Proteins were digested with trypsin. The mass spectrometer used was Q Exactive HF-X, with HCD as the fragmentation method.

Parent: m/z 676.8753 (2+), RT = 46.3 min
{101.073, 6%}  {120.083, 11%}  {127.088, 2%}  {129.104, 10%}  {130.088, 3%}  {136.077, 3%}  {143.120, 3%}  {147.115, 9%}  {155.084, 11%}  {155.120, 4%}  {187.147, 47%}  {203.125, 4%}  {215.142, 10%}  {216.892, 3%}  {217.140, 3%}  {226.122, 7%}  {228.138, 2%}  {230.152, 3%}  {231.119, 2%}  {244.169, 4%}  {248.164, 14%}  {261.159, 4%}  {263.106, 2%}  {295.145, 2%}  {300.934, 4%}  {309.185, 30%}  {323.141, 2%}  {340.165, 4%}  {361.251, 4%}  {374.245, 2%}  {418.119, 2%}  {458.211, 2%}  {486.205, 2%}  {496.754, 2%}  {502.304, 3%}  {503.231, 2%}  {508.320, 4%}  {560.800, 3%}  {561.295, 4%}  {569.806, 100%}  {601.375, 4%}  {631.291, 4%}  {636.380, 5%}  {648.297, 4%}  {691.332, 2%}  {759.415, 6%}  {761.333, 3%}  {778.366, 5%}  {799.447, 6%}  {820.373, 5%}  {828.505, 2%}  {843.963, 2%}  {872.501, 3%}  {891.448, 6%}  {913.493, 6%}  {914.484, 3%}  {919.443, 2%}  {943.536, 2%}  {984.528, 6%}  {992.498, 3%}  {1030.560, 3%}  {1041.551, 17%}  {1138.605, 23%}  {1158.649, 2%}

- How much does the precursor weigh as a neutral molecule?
  Neutral mass = 2 × (m/z − 1.00728) = 1351.736 Da.

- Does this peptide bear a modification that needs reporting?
  No reportable modification.

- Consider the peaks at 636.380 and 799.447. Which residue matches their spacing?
  The interval measures 163.067 and matches tyrosine (Y), residue mass 163.063.

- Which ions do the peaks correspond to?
  - y1, 147.115
- y2, 248.164
- y3, 361.251
- y4, 508.320
- y5, 636.380
- y6, 799.447
- y7, 913.493
- y8, 984.528
- y9, 1041.551
- y10, 1138.605
- y10++, 569.806
- b2, 215.142
- b9, 992.498
- y1-H2O, 129.104
- y1-NH3, 130.088
- y2-H2O, 230.152
- y10-H2O++, 560.800
- y10-NH3++, 561.295
- a2, 187.147
- internal PG-CO, 127.088
- internal PG, 155.084
- internal PGA, 226.122
- internal PGAN, 340.165
- internal PGANY, 503.231
- internal PGANYQ, 631.291
- imm Q, 101.073
- imm F, 120.083
- imm Y, 136.077

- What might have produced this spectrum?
  1) TIPGANYQFITK - 99%

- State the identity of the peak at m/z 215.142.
  That's b2 at m/z 215.142, in other words the first 2 residues (TI), charge 1+.

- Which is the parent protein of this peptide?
  Beta-lactamase family protein (MX635_03275, A0AAW8RCS4, Carnobacterium divergens), residues 17 to 28; number of other genes with the same peptide: 1.

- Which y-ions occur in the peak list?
  y1, y2, y3, y4, y5, y6, y7, y8, y9 and y10.

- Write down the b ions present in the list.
  b2 and b9.